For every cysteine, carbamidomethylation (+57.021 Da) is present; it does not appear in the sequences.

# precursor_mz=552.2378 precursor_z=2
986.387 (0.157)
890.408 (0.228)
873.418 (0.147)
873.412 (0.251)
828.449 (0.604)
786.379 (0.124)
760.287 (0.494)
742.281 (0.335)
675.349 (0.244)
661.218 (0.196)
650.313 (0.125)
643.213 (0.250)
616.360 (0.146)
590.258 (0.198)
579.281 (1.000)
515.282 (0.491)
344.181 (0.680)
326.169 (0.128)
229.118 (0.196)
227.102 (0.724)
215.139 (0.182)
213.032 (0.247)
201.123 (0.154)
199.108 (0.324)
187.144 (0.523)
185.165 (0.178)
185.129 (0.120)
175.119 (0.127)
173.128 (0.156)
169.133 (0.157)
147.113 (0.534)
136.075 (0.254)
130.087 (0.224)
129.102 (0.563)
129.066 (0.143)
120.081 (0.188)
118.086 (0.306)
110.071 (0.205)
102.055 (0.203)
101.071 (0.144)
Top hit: SSM(+15.99)DHSVPEV, fairly confident, 90%
Modified residues: oxidation on M3; Molecular formula: C44H70N12O19S; Calculated monoisotopic mass: 1102.4601 Da; Mass error: +0.9 ppm; Matched intensity: 27%; Source protein: Sdcbp protein (sdcbp2, Q803J6); Protein positions: 290-299; Precursor neutral mass: 1102.461 Da; Order not shown by the fragments: S1-S6, P8-E9
Annotated peaks: 102.055: imm. E, 110.071: imm. H, 118.086: y1, 229.118: y2-H2O, 326.169: y3-H2O, 344.181: y3, 643.213: b6-H2O, 661.218: b6, 742.281: b7-H2O, 760.287: b7, 986.387: b9

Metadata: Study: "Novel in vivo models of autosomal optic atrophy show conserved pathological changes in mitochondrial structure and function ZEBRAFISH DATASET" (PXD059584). Biological source: Danio rerio. Sample conditions: material: larval heads. Enzymatic digestion was performed using trypsin. Instrument | Q Exactive. Fragment peaks have been charge-reduced to 1+ wherever their charge could be determined.